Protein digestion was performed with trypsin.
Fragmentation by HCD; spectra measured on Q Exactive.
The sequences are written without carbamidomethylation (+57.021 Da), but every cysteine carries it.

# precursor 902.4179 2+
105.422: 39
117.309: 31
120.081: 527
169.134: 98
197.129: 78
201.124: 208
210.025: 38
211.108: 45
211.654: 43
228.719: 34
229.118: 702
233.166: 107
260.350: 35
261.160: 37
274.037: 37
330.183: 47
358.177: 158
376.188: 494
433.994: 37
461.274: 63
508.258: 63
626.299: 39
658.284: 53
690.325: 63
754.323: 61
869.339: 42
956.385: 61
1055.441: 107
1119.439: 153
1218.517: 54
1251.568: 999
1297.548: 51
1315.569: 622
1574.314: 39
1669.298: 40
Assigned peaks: {"120.081": "Imm-F", "169.134": "PV-CO internal", "197.129": "PV internal", "201.124": "a2", "211.108": "b2-H2O", "229.118": "b2", "233.166": "FI-CO internal", "261.160": "FI internal", "358.177": "b3-H2O", "376.188": "b3", "508.258": "y4", "658.284": "y11++", "690.325": "y6-CH4SO", "754.323": "y6", "956.385": "y8", "1055.441": "y9-CH4SO", "1119.439": "y9", "1218.517": "y10", "1251.568": "y11-CH4SO", "1297.548": "y11-H2O", "1315.569": "y11"}
Best hit: EVFIPVYSDMDVSM(+15.99)R
Confidence in the match: 95%
Mods: oxidation on M14
Monoisotopic mass: 1802.8219 Da
Mass error: -0.4 ppm
Matched intensity: 89%